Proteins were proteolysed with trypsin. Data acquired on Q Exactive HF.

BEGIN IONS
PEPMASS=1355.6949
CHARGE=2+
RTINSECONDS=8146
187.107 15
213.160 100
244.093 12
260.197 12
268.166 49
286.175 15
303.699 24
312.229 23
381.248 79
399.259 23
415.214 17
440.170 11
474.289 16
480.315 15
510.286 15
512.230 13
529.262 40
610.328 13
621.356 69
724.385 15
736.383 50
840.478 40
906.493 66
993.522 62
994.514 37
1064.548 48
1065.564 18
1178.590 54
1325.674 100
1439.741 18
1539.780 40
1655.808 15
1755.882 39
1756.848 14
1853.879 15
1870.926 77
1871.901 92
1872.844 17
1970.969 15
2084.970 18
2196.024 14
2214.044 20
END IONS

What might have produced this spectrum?
VLVSVENVDTDTIFNASGLDFDVLK (confidence 99%)

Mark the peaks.
internal VS at 187.107 | b2 at 213.160 | internal EN at 244.093 | y2 at 260.197 | internal VSV-H2O at 268.166 | internal VSV at 286.175 | b3 at 312.229 | b4-H2O at 381.248 | b4 at 399.259 | y4 at 474.289 | b5-H2O at 480.315 | y5 at 621.356 | b7-NH3 at 724.385 | y6 at 736.383 | b8 at 840.478 | y8 at 906.493 | y9 at 993.522 | y10 at 1064.548 | y11 at 1178.590 | y12 at 1325.674 | y14 at 1539.780 | y16 at 1755.882 | y17-NH3 at 1853.879 | y17 at 1870.926 | y20-NH3 at 2196.024

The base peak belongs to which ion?
m/z 1325.674, ion y12, the last 12 residues (FNASGLDFDVLK), charge 1+.

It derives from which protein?
2-isopropylmalate synthase (leuA, A0AAX1K392), residues 463 to 487.

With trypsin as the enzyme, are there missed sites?
No missed sites.